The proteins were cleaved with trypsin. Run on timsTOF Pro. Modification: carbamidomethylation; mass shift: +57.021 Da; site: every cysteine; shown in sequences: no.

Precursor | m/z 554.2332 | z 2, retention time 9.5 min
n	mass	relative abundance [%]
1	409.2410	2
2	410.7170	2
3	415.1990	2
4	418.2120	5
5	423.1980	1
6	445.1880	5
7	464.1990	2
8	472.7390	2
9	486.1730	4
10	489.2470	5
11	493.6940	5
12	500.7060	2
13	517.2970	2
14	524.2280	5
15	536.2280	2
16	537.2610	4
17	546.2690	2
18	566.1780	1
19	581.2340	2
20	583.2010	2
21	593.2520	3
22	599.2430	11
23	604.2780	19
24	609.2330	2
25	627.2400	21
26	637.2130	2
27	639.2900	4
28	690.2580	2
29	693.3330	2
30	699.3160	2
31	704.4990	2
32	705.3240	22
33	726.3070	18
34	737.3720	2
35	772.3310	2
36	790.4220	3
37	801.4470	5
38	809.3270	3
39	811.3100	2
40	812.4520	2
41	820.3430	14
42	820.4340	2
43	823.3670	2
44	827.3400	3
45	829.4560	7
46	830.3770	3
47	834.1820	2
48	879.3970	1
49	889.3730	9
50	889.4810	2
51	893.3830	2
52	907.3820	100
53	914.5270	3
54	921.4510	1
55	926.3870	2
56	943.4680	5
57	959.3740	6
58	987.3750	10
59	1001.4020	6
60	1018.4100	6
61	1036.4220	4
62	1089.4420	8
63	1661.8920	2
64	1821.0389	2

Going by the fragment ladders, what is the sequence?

Precursor: m/z 554.2332; charge: 2+; neutral mass: 1106.452 Da.

y ladder from the C-terminus, baseline water + proton = 19.018:
y ion 418.2120: +399.1942 = an open gap
y ion 489.2470: +71.0350 = A
y ion 604.2780: +115.0310 = D
y ion 705.3240: +101.0460 = T
y ion 820.3430: +115.0190 = D
y ion 907.3820: +87.0390 = S
y ion 1036.4220: +129.0400 = E
What is left from the last y ion to MH+: 71.04 = A

The b series goes from the N-terminus, and its starting value is a proton (1.007):
b ion 690.2580: +689.2507 = an open gap
b ion 926.3870: +236.1290 = a gap (could be H + V, in either order)
From the final b ion to the whole peptide (MH+ minus water): 163.06 = Y

These singly charged ions give only part of the sequence: AESDTDA<236.1290>Y.

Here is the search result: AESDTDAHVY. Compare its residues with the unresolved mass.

HV weighs 236.127, for the gap of 236.1290.
Total: 1106.452 Da calculated, 1106.452 Da from the precursor.

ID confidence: confident, 99%
Peak annotations:
418.21	y3
423.20	int(DAHV)
445.19	y8-18^2+
489.25	y4
604.28	y5
690.26	b7
705.32	y6
820.34	y7
889.37	y8-18
907.38	y8
926.39	b9
1018.41	y9-18
1036.42	y9